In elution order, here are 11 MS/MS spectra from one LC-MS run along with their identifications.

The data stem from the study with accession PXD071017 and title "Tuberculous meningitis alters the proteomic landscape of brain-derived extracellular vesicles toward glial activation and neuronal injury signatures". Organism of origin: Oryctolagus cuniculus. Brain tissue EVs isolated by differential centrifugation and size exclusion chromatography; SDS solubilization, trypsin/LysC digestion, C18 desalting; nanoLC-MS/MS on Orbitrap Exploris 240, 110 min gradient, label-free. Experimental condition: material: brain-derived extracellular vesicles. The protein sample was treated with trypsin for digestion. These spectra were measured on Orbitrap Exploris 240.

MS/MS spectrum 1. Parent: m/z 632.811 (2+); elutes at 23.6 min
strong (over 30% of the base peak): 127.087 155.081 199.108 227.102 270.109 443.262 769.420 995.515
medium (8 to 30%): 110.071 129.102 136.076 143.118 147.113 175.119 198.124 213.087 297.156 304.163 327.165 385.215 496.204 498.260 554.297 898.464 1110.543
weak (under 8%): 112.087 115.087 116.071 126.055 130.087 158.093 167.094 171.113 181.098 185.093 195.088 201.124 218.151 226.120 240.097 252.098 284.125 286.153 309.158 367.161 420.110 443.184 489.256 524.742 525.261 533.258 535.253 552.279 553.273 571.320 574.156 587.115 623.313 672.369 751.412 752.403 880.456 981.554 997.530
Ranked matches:
1. GPDPEPTQPGAAK: 0.99
Interpreted peaks: y_1 (147.113), y_2 (218.151), y_5 (443.262), y_6 (571.320), y_7 (672.369), y_8 (769.420), y_8(2+) (385.215), y_9 (898.464), y_10 (995.515), y_10(2+) (498.260), y_11 (1110.543), b_2 (155.081), b_3 (270.109), b_4 (367.161), b_5 (496.204), y_1-H2O (129.102), y_1-NH3 (130.087), y_2-NH3 (201.124), y_6-NH3 (554.297), y_8-H2O (751.412), y_9-H2O (880.456), y_10-H2O(2+) (489.256), b_3-H2O (252.098), a_2 (127.087), PT-CO internal (171.113), PT-H2O internal (181.098), PD-CO internal (185.093), QP-CO internal (198.124), PT internal (199.108), PD internal (213.087), QP internal (226.120), PE internal (227.102), PGAA internal (297.156), PTQ-H2O internal (309.158), PTQ internal (327.165), PTQPGA internal (552.279)

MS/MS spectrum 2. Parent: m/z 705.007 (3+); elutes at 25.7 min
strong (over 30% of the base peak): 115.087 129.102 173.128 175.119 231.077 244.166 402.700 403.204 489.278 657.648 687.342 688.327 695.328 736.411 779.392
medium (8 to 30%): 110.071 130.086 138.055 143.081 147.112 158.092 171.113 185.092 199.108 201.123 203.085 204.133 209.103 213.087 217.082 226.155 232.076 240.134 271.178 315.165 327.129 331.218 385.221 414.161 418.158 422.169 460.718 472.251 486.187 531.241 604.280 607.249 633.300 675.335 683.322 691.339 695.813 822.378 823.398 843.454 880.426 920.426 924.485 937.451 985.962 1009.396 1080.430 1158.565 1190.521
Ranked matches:
1. AAPDNSPSSKAEDAAAKEEPK: 0.90
Interpreted peaks: y_1 (147.112), y_2 (244.166), y_8 (843.454), y_11 (1158.565), y_13(2+) (687.342), y_15(2+) (779.392), y_18(2+) (937.451), y_19(2+) (985.962), y_19(3+) (657.648), b_2 (143.081), b_3 (240.134), y_1-H2O (129.102), y_1-NH3 (130.086), y_2-H2O (226.155), a_2 (115.087), AAK internal (271.178), PDN internal (327.129), PDNS internal (414.161)

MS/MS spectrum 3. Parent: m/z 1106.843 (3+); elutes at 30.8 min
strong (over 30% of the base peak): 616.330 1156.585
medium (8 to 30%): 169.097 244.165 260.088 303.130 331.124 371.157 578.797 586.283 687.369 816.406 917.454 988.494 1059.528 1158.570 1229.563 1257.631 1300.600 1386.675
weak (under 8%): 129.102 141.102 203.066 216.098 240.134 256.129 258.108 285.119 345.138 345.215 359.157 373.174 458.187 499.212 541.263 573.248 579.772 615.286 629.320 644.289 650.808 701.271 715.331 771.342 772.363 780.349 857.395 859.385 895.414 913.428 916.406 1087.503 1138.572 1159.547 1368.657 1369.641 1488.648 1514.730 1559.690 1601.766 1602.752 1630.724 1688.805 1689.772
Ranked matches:
1. SDGAPASDSKPSSTEAAASSQETPAATEAPSSTPK: 0.99
Interpreted peaks: y_2 (244.165), y_3 (345.215), y_6 (616.330), y_7 (687.369), y_8 (816.406), y_9 (917.454), y_10 (988.494), y_11 (1059.528), y_12 (1156.585), y_12(2+) (578.797), y_13 (1257.631), y_13(2+) (629.320), y_14 (1386.675), y_15 (1514.730), y_16 (1601.766), y_17 (1688.805), b_2 (203.066), b_3 (260.088), b_4 (331.124), b_6 (499.212), b_8 (701.271), b_10 (916.406), b_16 (1488.648), b_17 (1559.690), b_17(2+) (780.349), b_18 (1630.724), b_19(2+) (859.385), y_1-H2O (129.102), y_12-H2O (1138.572), y_14-H2O (1368.657), y_14-NH3 (1369.641), b_17-H2O(2+) (771.342), a_4 (303.130), AP-CO internal (141.102), AP internal (169.097), SQ internal (216.098), APA internal (240.134), PAS internal (256.129), QE internal (258.108), SQE internal (345.138), QET internal (359.157), PASD internal (371.157), PSST internal (373.174), PASDS internal (458.187), PAATEA internal (541.263), PSSTEA internal (573.248), PASDSK internal (586.283)

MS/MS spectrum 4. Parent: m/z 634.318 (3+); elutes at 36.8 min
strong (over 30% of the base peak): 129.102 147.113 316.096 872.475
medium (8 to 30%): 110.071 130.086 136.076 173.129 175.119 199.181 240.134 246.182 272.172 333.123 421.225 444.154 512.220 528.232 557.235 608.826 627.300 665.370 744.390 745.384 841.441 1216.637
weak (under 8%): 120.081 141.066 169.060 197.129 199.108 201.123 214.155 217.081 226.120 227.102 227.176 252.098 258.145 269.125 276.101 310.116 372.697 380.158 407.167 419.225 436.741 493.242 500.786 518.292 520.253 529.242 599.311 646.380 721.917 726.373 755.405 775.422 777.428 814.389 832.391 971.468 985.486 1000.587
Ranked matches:
1. LPHGDPQSLDPPEVSNAK: 0.90
Interpreted peaks: y_1 (147.113), y_4 (419.225), y_5 (518.292), y_7 (744.390), y_7(2+) (372.697), y_8 (841.441), y_8(2+) (421.225), b_5 (520.253), b_8 (832.391), y_1-H2O (129.102), y_1-NH3 (130.086), y_2-NH3 (201.123), y_7-H2O (726.373), b_8-H2O (814.389), HGD internal (310.116), PHGD internal (407.167), H immonium (110.071)

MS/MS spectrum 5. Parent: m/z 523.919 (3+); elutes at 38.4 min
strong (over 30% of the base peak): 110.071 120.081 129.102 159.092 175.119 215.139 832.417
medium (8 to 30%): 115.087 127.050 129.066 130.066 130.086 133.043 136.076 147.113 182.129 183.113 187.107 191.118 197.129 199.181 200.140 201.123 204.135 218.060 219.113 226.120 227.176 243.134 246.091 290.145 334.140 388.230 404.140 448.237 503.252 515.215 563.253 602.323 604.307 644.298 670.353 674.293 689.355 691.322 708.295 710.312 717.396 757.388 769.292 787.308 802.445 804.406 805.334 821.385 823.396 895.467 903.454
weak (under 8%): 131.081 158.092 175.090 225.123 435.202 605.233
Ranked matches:
1. C(cam)GWLSAPQAHVSEK: 0.90
Interpreted peaks: y_1 (147.113), y_6 (670.353), y_8 (895.467), y_8(2+) (448.237), b_2 (218.060), b_3 (404.140), y_1-H2O (129.102), y_1-NH3 (130.086), a_1 (133.043), H immonium (110.071), W immonium (159.092)

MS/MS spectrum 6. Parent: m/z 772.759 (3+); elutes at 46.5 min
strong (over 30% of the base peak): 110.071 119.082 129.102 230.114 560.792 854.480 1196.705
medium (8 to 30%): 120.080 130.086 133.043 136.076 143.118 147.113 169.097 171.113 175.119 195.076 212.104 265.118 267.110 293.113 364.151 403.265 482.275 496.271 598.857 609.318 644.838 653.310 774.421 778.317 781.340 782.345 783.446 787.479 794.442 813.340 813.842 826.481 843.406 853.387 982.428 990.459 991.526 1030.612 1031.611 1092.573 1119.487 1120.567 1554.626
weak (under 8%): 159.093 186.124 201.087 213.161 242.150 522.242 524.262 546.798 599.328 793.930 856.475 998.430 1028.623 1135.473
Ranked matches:
1. RLEAELAAHEPAIQGVLDAGKK: 0.90
Interpreted peaks: y_1 (147.113), y_4 (403.265), y_8 (787.479), y_10 (1028.623), y_12 (1196.705), y_12(2+) (598.857), b_7 (783.446), b_8 (854.480), b_9 (991.526), b_9(2+) (496.271), b_10 (1120.567), b_10(2+) (560.792), b_11(2+) (609.318), b_12(2+) (644.838), b_15(2+) (793.930), y_1-H2O (129.102), y_1-NH3 (130.086), y_16-NH3(2+) (794.442), a_8 (826.481), H immonium (110.071)
Looks chimeric with: TQYEAVASSNM(ox)HEAEEWYR, 3+, precursor 773.00. Ions: y_1 (175.119), b_2 (230.114), y_3 (524.262), y_4 (653.310), y_5 (782.345), y_6 (853.387), y_7 (982.428), y_8 (1119.487), y_12 (1554.626)

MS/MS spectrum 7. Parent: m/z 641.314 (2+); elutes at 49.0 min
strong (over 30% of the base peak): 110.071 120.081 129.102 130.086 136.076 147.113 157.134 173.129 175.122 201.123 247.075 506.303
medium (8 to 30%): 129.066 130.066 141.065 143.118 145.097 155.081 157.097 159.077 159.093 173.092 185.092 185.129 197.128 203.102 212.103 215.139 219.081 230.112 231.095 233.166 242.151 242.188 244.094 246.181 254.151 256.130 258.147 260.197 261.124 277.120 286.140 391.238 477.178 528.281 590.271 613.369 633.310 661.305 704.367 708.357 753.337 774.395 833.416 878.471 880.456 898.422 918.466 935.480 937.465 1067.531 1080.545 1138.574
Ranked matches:
1. MDVGGLSDPYVK picked at isotope +1: 0.90
Interpreted peaks: y_1 (147.113), y_2 (246.181), y_4 (506.303), y_6 (708.357), y_8 (878.471), y_9 (935.480), b_2 (247.075), y_1-H2O (129.102), y_1-NH3 (130.086), y_9-NH3 (918.466), a_2 (219.081), GLS internal (258.147), Y immonium (136.076)

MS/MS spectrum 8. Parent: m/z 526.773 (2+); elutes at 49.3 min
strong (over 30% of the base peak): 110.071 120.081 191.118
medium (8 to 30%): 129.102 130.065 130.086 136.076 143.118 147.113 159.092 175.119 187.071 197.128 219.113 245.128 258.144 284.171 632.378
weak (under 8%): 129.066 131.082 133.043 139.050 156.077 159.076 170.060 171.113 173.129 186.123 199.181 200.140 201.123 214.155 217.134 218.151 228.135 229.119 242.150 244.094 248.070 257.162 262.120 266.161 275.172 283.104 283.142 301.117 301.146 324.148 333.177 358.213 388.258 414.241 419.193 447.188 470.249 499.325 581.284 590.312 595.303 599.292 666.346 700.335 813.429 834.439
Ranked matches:
1. AFSDPFIQK: 0.99
Interpreted peaks: y_1 (147.113), y_2 (275.172), y_3 (388.258), y_5 (632.378), y_7 (834.439), b_2 (219.113), y_1-H2O (129.102), y_1-NH3 (130.086), y_2-H2O (257.162), y_2-NH3 (258.144), a_2 (191.118), PFI internal (358.213), FSDP internal (447.188), F immonium (120.081)

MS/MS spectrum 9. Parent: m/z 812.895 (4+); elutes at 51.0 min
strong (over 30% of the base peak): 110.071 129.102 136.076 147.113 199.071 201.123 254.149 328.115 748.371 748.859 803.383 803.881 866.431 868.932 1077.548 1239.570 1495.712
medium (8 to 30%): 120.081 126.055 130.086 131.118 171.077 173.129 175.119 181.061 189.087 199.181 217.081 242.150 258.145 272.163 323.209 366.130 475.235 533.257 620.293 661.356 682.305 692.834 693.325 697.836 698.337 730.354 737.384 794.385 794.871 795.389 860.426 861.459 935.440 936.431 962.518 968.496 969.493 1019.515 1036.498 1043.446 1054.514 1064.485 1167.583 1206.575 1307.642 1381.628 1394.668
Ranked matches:
1. ESEPPKLGDEETSIIQTSTEDTLSKEEQK: 0.99
Interpreted peaks: y_1 (147.113), y_4 (533.257), y_5 (661.356), y_6 (748.371), y_7 (861.459), y_8 (962.518), y_9 (1077.548), y_10 (1206.575), y_11 (1307.642), y_12 (1394.668), y_12(2+) (697.836), y_13 (1495.712), y_15(2+) (868.932), y_18(2+) (1019.515), y_26(3+) (968.496), b_2 (217.081), y_1-H2O (129.102), y_1-NH3 (130.086), y_2-NH3 (258.145), y_14-H2O(2+) (803.383), y_14-NH3(2+) (803.881), y_15-NH3(2+) (860.426), b_2-H2O (199.071), b_3-H2O (328.115), b_9-H2O (935.440), b_9-NH3 (936.431), b_10-H2O (1064.485), b_13-H2O (1381.628), a_2 (189.087), SI-CO internal (173.129), SI internal (201.123), IQ internal (242.150), PPK internal (323.209), y_12(2+) isotope (698.337)

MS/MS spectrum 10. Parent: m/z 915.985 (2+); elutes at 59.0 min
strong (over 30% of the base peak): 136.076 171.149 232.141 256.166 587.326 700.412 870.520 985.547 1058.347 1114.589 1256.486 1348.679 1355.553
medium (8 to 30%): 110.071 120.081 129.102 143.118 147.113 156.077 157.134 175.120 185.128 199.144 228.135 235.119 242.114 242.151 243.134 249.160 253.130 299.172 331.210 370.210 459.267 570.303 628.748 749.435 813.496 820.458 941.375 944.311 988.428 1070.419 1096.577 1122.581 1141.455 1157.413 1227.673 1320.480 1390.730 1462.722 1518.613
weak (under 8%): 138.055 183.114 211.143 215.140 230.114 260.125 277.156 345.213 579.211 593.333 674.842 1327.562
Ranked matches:
1. LAALNPESNTAGVDIFAK: 0.90
Interpreted peaks: y_1 (147.113), y_5 (593.333), y_8 (820.458), y_11 (1122.581), y_13 (1348.679), y_13(2+) (674.842), y_14 (1462.722), b_2 (185.128), b_3 (256.166), y_1-H2O (129.102), a_2 (157.134), F immonium (120.081)

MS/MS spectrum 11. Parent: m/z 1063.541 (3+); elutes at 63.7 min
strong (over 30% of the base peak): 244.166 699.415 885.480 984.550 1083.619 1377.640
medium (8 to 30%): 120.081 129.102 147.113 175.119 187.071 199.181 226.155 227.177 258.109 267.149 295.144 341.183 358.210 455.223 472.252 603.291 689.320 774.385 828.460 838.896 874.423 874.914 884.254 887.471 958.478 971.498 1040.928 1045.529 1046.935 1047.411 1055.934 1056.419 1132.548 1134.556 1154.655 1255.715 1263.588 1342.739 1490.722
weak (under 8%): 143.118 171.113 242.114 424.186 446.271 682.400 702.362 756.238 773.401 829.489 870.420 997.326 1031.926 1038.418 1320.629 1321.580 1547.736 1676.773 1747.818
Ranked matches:
1. ILTVEDHYYEGGIGEAVSTAVVGEPGVTVAR: 0.99
Interpreted peaks: y_1 (175.119), y_4 (446.271), y_7 (699.415), y_8 (828.460), y_9 (885.480), y_10 (984.550), y_11 (1083.619), y_12 (1154.655), y_13 (1255.715), y_14 (1342.739), b_2 (227.177), b_8 (971.498), b_9 (1134.556), b_10 (1263.588), b_11 (1320.629), b_12 (1377.640), b_12(2+) (689.320), b_13 (1490.722), b_14 (1547.736), b_14(2+) (774.385), b_15 (1676.773), b_15(2+) (838.896), b_16 (1747.818), b_16(2+) (874.423), y_7-NH3 (682.400), a_2 (199.181), GI-CO internal (143.118), GI internal (171.113), EG internal (187.071), GEA internal (258.109)